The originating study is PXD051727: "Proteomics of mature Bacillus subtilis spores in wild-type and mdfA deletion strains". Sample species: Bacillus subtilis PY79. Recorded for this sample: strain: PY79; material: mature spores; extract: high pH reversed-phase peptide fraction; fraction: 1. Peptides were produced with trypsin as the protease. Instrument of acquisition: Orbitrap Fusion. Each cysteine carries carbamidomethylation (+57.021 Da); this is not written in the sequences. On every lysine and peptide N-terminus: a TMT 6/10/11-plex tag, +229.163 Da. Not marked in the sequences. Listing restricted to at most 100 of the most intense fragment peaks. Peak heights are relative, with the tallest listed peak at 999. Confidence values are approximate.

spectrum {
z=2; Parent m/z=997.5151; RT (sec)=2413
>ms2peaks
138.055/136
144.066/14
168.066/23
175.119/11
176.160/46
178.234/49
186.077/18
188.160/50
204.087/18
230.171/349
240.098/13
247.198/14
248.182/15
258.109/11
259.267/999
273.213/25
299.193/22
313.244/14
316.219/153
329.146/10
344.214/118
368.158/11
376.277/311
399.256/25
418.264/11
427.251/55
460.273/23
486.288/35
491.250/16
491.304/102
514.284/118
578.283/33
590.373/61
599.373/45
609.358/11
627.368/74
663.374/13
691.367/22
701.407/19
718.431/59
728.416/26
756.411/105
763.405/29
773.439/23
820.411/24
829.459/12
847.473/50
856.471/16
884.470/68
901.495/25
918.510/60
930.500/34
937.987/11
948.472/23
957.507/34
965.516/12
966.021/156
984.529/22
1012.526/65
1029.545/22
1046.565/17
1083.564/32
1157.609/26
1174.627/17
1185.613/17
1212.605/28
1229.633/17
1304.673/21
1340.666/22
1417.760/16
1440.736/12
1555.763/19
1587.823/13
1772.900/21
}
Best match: NM[+15.9949]SIEQQAEQVDK
Confidence: very strong, 99%
Elemental formula: C77[13C]8H142N20[15N]2O30S | Theoretical neutral mass: 1993.0192 Da | Backbone bonds with an ion: 12 of 12 | Residues whose order the peaks leave open: none
Fragment ions: tag ion at 230.171; a(1) at 316.219; internal QAE at 329.146; b(1) at 344.214; y(1) at 376.277; b(2)-CH4SO at 427.251; b(2) at 491.250; y(2) at 491.304; b(3)-CH4SO at 514.284; b(3) at 578.283; y(3) at 590.373; b(4)-CH4SO at 627.368; a(4) at 663.374; b(4) at 691.367; y(4)-NH3 at 701.407; y(4) at 718.431; b(5)-CH4SO at 756.411; b(5) at 820.411; y(5)-H2O at 829.459; y(5) at 847.473; b(6)-CH4SO at 884.470; y(6) at 918.510; b(6) at 948.472; p-CH4SO 2+ at 965.516; b(7)-CH4SO at 1012.526; y(7)-NH3 at 1029.545; y(7) at 1046.565; b(8)-CH4SO at 1083.564; y(8)-NH3 at 1157.609; y(8) at 1174.627; b(9)-CH4SO at 1212.605; b(10)-CH4SO at 1340.666